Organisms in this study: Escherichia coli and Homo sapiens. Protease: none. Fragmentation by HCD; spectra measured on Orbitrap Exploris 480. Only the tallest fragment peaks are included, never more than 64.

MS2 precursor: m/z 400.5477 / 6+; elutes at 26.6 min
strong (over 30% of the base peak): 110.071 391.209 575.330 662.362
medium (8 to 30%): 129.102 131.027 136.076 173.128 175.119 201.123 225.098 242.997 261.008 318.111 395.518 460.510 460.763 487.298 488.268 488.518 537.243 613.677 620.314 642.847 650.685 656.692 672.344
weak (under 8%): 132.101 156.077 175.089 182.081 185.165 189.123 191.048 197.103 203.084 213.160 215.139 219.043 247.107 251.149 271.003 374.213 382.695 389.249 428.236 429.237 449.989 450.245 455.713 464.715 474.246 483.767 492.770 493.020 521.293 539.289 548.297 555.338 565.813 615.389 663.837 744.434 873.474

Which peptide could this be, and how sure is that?
- VCDLEGNRVKGPEKEEKLRQA 0.99

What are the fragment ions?
175.089 a2
203.084 b2
318.111 b3
374.213 y3
428.236 y7-H2O^2+
487.298 y4
492.770 y8-NH3^2+
565.813 y9^2+
613.677 y16^3+
615.389 y5
642.847 y11^2+
656.692 y17^3+
744.434 y6
873.474 y7

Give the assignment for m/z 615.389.
The ion y5 gives the peak at m/z 615.389; it corresponds to the last 5 residues (KLRQA), charge 1+.

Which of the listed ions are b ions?
b2 and b3.